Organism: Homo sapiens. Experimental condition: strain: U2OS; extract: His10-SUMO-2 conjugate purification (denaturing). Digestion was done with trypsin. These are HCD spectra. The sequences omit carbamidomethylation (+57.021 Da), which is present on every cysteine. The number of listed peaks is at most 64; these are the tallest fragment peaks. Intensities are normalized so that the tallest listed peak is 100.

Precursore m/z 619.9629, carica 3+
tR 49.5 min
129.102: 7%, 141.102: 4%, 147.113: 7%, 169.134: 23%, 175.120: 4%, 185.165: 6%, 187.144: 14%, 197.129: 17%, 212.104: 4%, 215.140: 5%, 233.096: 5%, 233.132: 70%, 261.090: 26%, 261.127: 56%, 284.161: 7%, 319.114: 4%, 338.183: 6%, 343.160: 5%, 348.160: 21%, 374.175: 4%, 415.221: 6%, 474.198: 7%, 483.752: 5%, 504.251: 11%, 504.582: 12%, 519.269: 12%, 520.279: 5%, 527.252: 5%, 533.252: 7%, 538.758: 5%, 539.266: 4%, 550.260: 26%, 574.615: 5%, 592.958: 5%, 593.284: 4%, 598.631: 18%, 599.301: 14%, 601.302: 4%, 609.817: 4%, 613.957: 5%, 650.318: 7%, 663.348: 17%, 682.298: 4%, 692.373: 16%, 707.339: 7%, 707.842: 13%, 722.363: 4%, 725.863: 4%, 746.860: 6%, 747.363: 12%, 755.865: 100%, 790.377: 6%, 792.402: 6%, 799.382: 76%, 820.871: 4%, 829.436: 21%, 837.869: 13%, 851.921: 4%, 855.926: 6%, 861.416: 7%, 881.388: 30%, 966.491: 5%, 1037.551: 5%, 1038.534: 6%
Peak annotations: 175.120: y1 | 692.373: y6 | 829.436: y7 | 415.221: y7^2 | 966.491: y8 | 483.752: y8^2 | 519.269: y9^2 | 650.318: y11^2 | 707.339: y12^2 | 755.865: y13^2 | 799.382: y14^2 | 855.926: y15^2 | 261.127: b2 | 348.160: b3 | 338.183: y6-NH3^2 | 746.860: y13-H2O^2 | 790.377: y14-H2O^2 | 197.129: b2-CH4SO | 284.161: b3-CH4SO | 233.132: a2 | 598.631: precursor-CH4SO^3 | 613.957: precursor-H2O^3 | 187.144: LT-CO internal | 212.104: PN internal | 215.140: LT internal | 474.198: PNFD internal | 682.298: PNFDAH internal
Best hit: M[Oxidation]LSPNFDAHHTAMLTR, probability 0.99
PTMs: oxidation on M1
Elemental formula: C79H124N24O24S2
Precursor mass error: +0.4 ppm
Share of listed intensity explained: 61%
From protein: One cut domain family member 2 (ONECUT2, O95948)
Location: 257-272
Organism: Homo sapiens
Measured neutral mass: 1856.867 Da